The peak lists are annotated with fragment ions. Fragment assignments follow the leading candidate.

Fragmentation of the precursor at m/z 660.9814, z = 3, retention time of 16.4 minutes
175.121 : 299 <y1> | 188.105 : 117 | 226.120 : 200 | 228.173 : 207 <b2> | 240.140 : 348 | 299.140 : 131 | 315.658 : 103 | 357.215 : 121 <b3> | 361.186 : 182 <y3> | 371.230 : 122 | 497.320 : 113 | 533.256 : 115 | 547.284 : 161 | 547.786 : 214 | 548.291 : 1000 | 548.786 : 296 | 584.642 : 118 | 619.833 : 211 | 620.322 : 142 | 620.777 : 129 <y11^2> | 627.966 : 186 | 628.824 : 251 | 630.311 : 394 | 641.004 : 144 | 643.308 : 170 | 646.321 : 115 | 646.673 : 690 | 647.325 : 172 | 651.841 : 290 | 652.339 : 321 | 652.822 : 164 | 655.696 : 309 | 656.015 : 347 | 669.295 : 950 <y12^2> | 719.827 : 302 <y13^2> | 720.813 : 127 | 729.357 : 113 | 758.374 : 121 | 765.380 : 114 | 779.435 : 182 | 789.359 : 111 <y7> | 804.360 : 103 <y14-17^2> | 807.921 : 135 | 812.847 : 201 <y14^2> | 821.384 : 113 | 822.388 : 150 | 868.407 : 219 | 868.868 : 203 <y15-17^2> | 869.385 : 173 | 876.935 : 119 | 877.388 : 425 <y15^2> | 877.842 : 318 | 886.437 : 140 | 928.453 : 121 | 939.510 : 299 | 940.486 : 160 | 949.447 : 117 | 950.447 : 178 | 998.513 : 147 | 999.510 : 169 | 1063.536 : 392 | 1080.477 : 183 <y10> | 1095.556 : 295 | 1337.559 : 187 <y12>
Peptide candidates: {"VKEWTPC[Carbamidomethyl]GPHQGQDEGR": 0.90}
Modifications: carbamidomethylation on C7; Chemical formula: C83H125N27O28S; Monoisotopic mass: 1979.8908 Da; Explained intensity: 25%; Bonds covered: 9 of 16; Protein's organism: Homo sapiens; Neutral mass: 1979.922 Da; Residues the ladder does not order: V1-K2, G8-H10, Q11-D14, E15-G16

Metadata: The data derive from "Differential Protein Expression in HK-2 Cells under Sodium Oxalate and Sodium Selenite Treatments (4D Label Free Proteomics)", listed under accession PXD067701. In terms of species, the sample is from Homo sapiens. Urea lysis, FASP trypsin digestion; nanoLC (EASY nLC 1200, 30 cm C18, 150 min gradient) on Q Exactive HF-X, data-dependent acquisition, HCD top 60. The sample: strain: HK-2; material: cells. Peptides were produced with trypsin as the protease. How were the ions fragmented? By HCD.